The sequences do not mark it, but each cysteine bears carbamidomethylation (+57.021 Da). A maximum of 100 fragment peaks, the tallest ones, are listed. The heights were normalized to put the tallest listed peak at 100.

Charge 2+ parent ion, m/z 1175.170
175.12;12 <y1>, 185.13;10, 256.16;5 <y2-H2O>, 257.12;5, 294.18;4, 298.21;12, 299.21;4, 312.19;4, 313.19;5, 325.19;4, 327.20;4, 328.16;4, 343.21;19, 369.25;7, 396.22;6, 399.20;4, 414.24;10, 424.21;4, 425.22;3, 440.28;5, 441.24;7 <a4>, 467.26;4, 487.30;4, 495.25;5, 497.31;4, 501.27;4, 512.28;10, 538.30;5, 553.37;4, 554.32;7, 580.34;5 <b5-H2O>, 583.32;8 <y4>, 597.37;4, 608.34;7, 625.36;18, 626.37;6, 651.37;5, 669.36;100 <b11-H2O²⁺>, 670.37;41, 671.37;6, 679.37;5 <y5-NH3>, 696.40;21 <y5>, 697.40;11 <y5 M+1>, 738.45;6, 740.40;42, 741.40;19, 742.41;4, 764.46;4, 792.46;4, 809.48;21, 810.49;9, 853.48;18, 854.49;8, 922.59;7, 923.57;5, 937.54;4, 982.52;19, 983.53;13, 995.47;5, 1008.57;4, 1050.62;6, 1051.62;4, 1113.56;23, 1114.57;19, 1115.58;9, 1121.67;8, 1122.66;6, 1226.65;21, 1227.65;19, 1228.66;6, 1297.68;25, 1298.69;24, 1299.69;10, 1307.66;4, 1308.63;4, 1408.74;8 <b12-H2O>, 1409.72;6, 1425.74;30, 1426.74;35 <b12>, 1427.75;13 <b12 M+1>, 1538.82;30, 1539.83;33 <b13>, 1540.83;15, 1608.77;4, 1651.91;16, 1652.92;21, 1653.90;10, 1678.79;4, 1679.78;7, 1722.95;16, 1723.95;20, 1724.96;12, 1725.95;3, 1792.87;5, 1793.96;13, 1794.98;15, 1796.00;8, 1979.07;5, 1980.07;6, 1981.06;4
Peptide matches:
1. (+42.01)-LLTVELQFKLKAINLQT(+79.97)VR, likely, 70%
2. LLTVELQFK(+42.01)LKAINLQT(+79.97)VR, long shot, 30%
The doubt is over which residue is modified.
From protein: Mucolipin-3 (MCOLN3, Q8TDD5) | Protein positions: 213-231 | Observed mass: 2348.325 Da

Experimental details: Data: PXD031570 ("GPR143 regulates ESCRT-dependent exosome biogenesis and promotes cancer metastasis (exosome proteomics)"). The sample analysed here came from Homo sapiens. Sample details: strain: MCF7; material: exosomes. Acquired on Q Exactive. MS2 resolution: low (0.5 m/z tolerance).